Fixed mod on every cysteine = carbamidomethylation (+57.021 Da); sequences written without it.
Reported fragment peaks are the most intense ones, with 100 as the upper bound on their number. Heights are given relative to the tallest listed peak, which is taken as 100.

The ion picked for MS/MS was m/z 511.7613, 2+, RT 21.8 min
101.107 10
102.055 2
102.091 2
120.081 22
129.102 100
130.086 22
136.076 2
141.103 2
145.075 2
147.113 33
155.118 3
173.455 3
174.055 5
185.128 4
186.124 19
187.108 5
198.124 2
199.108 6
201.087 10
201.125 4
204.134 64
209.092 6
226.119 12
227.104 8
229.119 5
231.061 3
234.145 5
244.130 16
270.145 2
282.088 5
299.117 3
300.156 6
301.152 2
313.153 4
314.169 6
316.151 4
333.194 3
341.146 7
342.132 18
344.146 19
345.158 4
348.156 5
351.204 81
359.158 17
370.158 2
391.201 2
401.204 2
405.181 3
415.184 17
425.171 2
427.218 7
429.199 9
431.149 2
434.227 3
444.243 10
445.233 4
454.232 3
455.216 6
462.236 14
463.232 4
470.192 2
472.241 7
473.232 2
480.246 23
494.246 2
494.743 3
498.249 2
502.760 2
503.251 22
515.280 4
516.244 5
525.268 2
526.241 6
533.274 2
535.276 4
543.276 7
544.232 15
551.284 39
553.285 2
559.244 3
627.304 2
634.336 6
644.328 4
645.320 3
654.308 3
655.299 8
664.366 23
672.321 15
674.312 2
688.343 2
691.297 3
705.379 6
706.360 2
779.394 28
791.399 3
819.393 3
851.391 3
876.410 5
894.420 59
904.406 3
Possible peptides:
  KDDIAEFGK (prob. 99%)
Mods: none; Chemical formula: C45H71N11O16; Error: +0.0 ppm; Matched intensity: 83%; Protein match: Galactokinase (galK, Q8RHD0); Location: 291-299; Organism: Fusobacterium nucleatum; Residues the ladder does not order: none
Assigned peaks:
129.102: y1-H2O+
351.204: y3+
204.134: y2+
894.420: y8+
551.284: y5+
147.113: y1+
779.394: y7+
480.246: y4+
664.366: y6+
120.081: imm. F
503.251: prec-NH3++
130.086: y1-NH3+
344.146: DDI internal
186.124: y2-H2O+
342.132: b3-NH3+
359.158: b3+
415.184: DDIA internal
244.130: b2+
672.321: b6+
462.236: y4-H2O+
226.119: b2-H2O+
201.087: AE internal
444.243: a4+
101.107: a1+
429.199: DIAE internal
227.104: b2-NH3+
655.299: b6-NH3+
472.241: b4+
341.146: b3-H2O+
543.276: b5+
300.156: DIA internal
314.169: IAE internal
455.216: b4-NH3+
229.119: DI internal
187.108: y2-NH3+
876.410: b8+
348.156: AEF internal
515.280: a5+
644.328: a6+
201.125: DI-CO internal
185.128: IA internal
819.393: b7+
791.399: a7+
405.181: AEFG internal
654.308: b6-H2O+
231.061: DD internal
333.194: y3-H2O+
454.232: b4-H2O+
533.274: y5-H2O+
502.760: prec-H2O++
102.055: imm. E
525.268: b5-H2O+

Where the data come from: The sample under study is from Fusobacterium nucleatum subsp. nucleatum ATCC 23726. Conditions of this sample: strain: ATCC 23726. Digestion was done with trypsin. Mass spectrometer Orbitrap Fusion, fragmentation HCD.